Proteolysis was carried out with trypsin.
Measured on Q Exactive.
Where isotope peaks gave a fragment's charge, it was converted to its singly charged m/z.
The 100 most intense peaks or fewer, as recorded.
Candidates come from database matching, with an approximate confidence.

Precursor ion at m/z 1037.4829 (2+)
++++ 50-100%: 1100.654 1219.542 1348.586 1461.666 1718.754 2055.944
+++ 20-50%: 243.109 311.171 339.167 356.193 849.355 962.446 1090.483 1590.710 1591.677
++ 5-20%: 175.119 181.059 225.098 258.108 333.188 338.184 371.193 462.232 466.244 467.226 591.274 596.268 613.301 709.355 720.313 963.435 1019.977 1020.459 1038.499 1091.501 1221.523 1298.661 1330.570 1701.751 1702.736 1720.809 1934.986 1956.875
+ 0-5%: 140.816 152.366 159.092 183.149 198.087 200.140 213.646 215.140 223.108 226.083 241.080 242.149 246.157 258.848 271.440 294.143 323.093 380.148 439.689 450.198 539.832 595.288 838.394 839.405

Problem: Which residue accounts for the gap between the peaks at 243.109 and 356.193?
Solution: The difference is 113.084, which corresponds to leucine or isoleucine (L/I), residue mass 113.084.

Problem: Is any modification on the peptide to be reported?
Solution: No, nothing to report.

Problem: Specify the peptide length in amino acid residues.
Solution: Number of residues: 17.

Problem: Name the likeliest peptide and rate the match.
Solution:
- QNIQELEEQLEEEESAR (almost certain)

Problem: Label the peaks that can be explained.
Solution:
175.119 y1
225.098 b2-H2O
226.083 b2-NH3
242.149 int(IQ)
243.109 b2
246.157 y2
258.108 int(QE)
333.188 y3
338.184 b3-H2O
339.167 b3-NH3
356.193 b3
371.193 int(IQE)
462.232 y4
466.244 b4-H2O
467.226 b4-NH3
591.274 y5
595.288 b5-H2O
596.268 b5-NH3
613.301 b5
709.355 b6-NH3
720.313 y6
838.394 b7-NH3
849.355 y7
962.446 y8
1090.483 y9
1219.542 y10
1330.570 y11-H2O
1348.586 y11
1461.666 y12
1590.710 y13
1701.751 y14-NH3
1718.754 y14